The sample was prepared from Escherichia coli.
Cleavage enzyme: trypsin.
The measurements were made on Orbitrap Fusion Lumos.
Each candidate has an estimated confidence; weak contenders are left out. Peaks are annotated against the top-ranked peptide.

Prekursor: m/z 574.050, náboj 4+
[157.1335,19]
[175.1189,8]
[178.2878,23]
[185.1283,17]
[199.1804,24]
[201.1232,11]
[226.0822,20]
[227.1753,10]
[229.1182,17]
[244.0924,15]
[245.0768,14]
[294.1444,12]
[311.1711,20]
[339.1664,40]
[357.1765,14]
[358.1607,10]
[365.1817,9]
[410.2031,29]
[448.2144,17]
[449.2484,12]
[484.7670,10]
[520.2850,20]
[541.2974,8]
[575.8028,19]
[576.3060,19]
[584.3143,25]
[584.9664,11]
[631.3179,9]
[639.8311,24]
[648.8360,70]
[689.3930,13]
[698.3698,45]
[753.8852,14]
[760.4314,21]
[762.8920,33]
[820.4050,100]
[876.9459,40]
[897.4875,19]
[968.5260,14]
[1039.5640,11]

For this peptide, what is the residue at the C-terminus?
Arginine, written R.

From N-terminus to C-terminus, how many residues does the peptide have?
21 residues long.

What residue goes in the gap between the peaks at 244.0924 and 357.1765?
Observed difference: 113.0841. Matching residue: leucine or isoleucine (L/I). Residue mass: 113.0841.

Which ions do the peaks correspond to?
175.1189 y1; 448.2144 y4; 576.3060 y5; 689.3930 y6; 760.4314 y7; 897.4875 y8; 449.2484 y8++; 968.5260 y9; 484.7670 y9++; 1039.5640 y10; 520.2850 y10++; 584.3143 y11++; 648.8360 y12++; 698.3698 y13++; 762.8920 y14++; 820.4050 y15++; 876.9459 y16++; 584.9664 y16+++; 244.0924 b2; 357.1765 b3; 541.2974 b5; 575.8028 y11-NH3++; 639.8311 y12-H2O++; 753.8852 y14-H2O++; 226.0822 b2-H2O; 339.1664 b3-H2O; 410.2031 b4-H2O; 157.1335 internal-LA-CO; 185.1283 internal-LA; 199.1804 internal-LL-CO; 201.1232 internal-LD-CO; 227.1753 internal-LL; 229.1182 internal-LD; 245.0768 internal-DE; 358.1607 internal-LDE

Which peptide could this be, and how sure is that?
ENLALLDEVEQAAHALKGSER
Estimated probability: 0.99
Close rivals: none

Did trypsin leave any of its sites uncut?
Uncut after K17; total 1.